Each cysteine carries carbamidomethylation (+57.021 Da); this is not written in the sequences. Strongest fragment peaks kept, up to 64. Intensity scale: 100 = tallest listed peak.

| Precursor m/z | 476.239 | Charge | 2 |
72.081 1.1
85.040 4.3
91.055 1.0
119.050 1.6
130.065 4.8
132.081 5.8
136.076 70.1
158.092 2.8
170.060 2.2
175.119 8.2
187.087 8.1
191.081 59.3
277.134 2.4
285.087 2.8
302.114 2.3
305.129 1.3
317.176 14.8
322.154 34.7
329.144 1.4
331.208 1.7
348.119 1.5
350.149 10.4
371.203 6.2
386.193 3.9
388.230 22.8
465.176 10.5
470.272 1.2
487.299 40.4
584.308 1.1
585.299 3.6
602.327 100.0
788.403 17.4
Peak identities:
175.119  y1
331.208  y3
388.230  y4
487.299  y5
602.327  y6
788.403  y7
350.149  b2
465.176  b3
158.092  y1-NH3
371.203  y4-NH3
470.272  y5-NH3
585.299  y6-NH3
386.193  y7-NH3++
322.154  a2
302.114  internal-WD
329.144  internal-DVGG
72.081  Imm-V
136.076  Imm-Y
Possible peptides:
* YWDVGGVR, probability 99%
Calculated monoisotopic mass: 950.4610 Da
Intensity explained: 75%
Bond coverage: 6 of 7
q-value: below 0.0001
Precursor neutral mass: 950.463 Da
Residues the ladder does not order: G6-V7

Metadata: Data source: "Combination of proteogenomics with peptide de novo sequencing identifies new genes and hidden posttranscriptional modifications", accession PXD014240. The sample was sourced from Sordaria macrospora. Sample details: strain: R19027 (wild type); genotype: wild type; genome: PRJNA391581; material: mycelium; time: 7 days; medium: BMM liquid medium; method: trypsin digestion, pH 8. Digestion: trypsin.